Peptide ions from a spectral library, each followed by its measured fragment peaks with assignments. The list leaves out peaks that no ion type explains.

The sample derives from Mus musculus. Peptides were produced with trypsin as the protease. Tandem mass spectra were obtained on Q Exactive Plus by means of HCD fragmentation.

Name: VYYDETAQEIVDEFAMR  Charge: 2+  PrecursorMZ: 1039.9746
173.091[11] <int. TA>
175.119[45] <y1>
235.143[100] <a2>
263.139[86] <b2>
279.097[41] <int. YD>
408.141[21] <int. YDE>
442.160[17] <int. YYD>
524.265[52] <y4>
541.231[12] <b4>
653.308[65] <y5>
768.332[55] <y6>
867.394[80] <y7>
980.481[75] <y8>
1109.530[59] <y9>
1237.576[82] <y10>
1308.615[78] <y11>
1409.677[72] <y12>
1653.742[47] <y14>
1816.802[21] <y15>
Confidence: 0.99

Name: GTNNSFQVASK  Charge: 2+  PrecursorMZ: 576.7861
84.045[13] <imm(Q-17)>
84.081[53] <imm(K-17)>
87.056[51] <imm(N)>
101.071[13] <imm(Q)>
120.081[31] <imm(F)>
129.102[100] <y1-18>
130.086[31] <y1-17>
131.082[41] <a2>
141.066[31] <b2-18>
147.113[71] <y1>
159.076[33] <b2>
171.112[6] <int. VA>
198.087[8] <int. TN-18>
216.099[5] <int. TN>
216.134[7] <y2-18>
229.093[17] <int. NN>
234.145[55] <y2>
255.108[6] <b3-18>
258.145[7] <y5-17^2+>
276.134[14] <int. FQ>
287.174[5] <y3-18>
305.182[85] <y3>
316.125[4] <int. NNS>
363.165[14] <int. SFQ>
404.250[50] <y4>
514.298[13] <y5-18>
515.279[15] <y5-17>
532.308[32] <y5>
679.379[53] <y6>
748.396[5] <y7-18>
766.408[55] <y7>
862.434[4] <y8-18>
880.449[24] <y8>
977.458[15] <y9-17>
Confidence: 0.99

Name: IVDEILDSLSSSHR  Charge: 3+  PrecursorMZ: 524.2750
110.072[47] <imm(H)>
158.093[7] <y1-17>
175.119[55] <y1>
185.165[100] <a2>
213.160[35] <b2>
235.107[5] <y4-17^2+>
298.140[7] <int. LDS-18>
316.150[13] <int. LDS>
328.187[6] <b3>
344.145[17] <int. VDE>
358.161[31] <int. DEI>
429.233[13] <a4>
457.227[13] <b4>
486.241[19] <y4>
573.272[71] <y5>
686.356[16] <y6>
773.385[40] <y7>
780.421[15] <b7-18>
888.416[66] <y8>
1001.495[54] <y9>
Confidence: 0.99